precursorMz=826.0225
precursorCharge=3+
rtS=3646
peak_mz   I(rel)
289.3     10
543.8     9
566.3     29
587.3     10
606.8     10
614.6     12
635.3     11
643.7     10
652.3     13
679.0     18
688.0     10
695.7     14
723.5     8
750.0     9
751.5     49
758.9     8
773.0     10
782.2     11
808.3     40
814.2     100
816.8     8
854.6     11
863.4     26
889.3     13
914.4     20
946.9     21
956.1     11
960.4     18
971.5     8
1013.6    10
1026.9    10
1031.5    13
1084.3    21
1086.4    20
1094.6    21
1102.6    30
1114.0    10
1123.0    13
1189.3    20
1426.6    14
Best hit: FGSGGPGGNSAAAASGGSN[Deamidated]GYGQGGYGGR 90%
Modifications: deamidation on N19 | Monoisotopic mass: 2475.0436 Da | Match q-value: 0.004 | From protein: Major ampullate spidroin 1B variant 1 (MaSp1B1, A0A8X6WIH2) | Position in protein: 935-963 | Measured neutral mass: 2475.046 Da
Fragment matches: y3 (289.3); y6 (566.3); y8 (751.5); y9 (914.4); y10 (971.5); y11 (1086.4); y11^2 (543.8); y12^2 (587.3); y15^2 (688.0); y16^2 (723.5); y17^2 (758.9); b11 (889.3); b12 (960.4); b13 (1031.5); b14 (1102.6); b17^2 (652.3); b18^2 (695.7); b20^2 (782.2); b21^2 (863.4); b23^2 (956.1); b26^2 (1094.6); b27^2 (1123.0); y14-18^2 (635.3); y15-18^2 (679.0); y17-18^2 (750.0); b20-18^2 (773.0); b21-18^2 (854.6); b23-18^2 (946.9); b27-18^2 (1114.0)

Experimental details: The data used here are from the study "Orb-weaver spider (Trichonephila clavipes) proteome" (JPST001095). This one is from Trichonephila clavipes. Experimental condition: material: dragline silk. The protein sample was treated with trypsin for digestion. Which instrument? LTQ Orbitrap. Fragments were measured at unit resolution, so match them within 0.5 m/z.